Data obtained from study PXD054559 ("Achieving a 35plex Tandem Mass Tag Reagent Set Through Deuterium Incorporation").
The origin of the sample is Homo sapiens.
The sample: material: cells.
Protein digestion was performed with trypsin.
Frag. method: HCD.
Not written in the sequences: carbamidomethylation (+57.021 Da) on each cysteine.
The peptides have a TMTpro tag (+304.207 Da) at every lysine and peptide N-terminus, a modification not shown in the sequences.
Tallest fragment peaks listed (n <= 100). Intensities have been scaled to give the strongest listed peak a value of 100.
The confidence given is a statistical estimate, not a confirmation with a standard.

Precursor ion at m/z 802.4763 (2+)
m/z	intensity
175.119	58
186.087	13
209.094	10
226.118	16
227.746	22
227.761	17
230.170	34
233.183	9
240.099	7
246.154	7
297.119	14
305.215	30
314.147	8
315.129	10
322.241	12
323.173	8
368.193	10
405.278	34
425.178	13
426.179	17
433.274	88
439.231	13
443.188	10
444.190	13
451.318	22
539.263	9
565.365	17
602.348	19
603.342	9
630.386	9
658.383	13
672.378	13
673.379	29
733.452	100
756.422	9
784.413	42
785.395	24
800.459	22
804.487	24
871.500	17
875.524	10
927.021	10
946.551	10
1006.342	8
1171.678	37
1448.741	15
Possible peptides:
1. QPGAAAAPAGGK 99%
Modified residues: only the fixed ones
Chemical formula: C58[13C]14H120N16[15N]4O20
Mass error: +2.6 ppm
Matched intensity: 51%
Backbone bonds with an ion: 7 of 11
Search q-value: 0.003
Observed mass: 1602.938 Da
Peak identities: 186.087 [int. AGG]; 226.118 [int. PGA]; 305.215 [intact tag]; 368.193 [int. PGAAA]; 405.278 [a1]; 433.274 [b1]; 439.231 [int. PGAAAA]; 451.318 [y1]; 565.365 [y3]; 630.386 [a4]; 658.383 [b4]; 733.452 [y5]; 800.459 [b6]; 804.487 [y6]; 871.500 [b7]; 875.524 [y7]; 946.551 [y8]; 1171.678 [y11]